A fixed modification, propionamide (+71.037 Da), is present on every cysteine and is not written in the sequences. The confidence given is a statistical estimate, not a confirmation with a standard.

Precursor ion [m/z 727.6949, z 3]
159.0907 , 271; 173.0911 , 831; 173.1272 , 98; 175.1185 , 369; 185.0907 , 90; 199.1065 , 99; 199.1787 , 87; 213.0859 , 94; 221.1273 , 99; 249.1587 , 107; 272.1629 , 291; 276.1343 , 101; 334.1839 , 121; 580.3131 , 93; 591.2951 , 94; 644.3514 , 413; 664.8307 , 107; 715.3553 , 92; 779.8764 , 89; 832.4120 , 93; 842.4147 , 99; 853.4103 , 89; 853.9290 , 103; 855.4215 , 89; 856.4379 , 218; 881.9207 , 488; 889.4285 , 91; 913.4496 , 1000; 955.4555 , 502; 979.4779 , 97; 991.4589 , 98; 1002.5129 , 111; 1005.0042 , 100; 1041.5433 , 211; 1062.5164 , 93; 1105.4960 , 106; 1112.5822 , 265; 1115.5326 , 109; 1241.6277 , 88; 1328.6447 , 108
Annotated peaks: 913.4496 = y9 | 173.0911 = b2 | 955.4555 = b19^2 | 881.9207 = y17^2 | 644.3514 = y6 | 175.1185 = y1 | 272.1629 = b3 | 1112.5822 = y11 | 856.4379 = y8 | 1041.5433 = y10 | 1328.6447 = y13 | 664.8307 = y13^2 | 213.0859 = PD internal | 715.3553 = y14^2 | 185.0907 = PD-CO internal | 779.8764 = y15^2 | 853.4103 = b8 | 1241.6277 = y12
Hits:
1) TAVFGFETSEAKGPDGMALPR - very strong
Precursor mass error: +2.6 ppm | From protein: Major vault protein (MVP, Q14764) | Location: 601-621 | Taxon: Homo sapiens | Neutral mass: 2180.063 Da

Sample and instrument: This one is from Homo sapiens. Enzymatic digestion was performed using trypsin. The spectra come from Q Exactive HF, and fragmentation was by HCD.